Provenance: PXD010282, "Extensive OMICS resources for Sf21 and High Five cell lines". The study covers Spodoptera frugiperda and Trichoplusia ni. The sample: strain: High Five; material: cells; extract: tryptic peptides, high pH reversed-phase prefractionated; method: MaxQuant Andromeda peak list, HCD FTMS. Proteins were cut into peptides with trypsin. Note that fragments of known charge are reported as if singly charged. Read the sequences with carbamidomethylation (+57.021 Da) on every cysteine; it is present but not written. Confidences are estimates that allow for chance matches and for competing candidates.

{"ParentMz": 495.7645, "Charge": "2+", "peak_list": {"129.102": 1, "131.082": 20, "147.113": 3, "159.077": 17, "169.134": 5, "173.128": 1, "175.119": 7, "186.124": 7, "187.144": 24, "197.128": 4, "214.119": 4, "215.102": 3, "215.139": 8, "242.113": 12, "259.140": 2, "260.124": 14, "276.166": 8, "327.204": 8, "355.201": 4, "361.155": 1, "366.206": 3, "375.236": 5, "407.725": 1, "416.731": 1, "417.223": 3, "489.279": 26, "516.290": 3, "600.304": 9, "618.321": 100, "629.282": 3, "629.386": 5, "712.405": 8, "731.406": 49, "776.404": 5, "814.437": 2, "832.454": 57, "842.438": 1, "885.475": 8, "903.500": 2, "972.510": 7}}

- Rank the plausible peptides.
  1) SATIENVTR (confidence 99%)

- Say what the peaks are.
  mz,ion
175.119,y_1
276.166,y_2
375.236,y_3
489.279,y_4
618.321,y_5
731.406,y_6
366.206,y_6^2
832.454,y_7
416.731,y_7^2
159.077,b_2
260.124,b_3
259.140,y_2-NH3
814.437,y_7-H2O
407.725,y_7-H2O^2
885.475,y_8-H2O
242.113,b_3-H2O
355.201,b_4-H2O
131.082,a_2
186.124,internal-NV-CO
187.144,internal-TI-CO
197.128,internal-TI-H2O
214.119,internal-NV
215.139,internal-TI

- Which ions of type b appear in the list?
  b2 and b3.

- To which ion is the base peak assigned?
  m/z 618.321 is labelled y_5, which refers to the last 5 residues (ENVTR), charge 1+.

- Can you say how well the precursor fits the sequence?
  Since the calculated m/z is 495.7644, the error works out to +0.3 ppm.

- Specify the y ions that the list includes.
  y1, y2, y3, y4, y5, y6 and y7.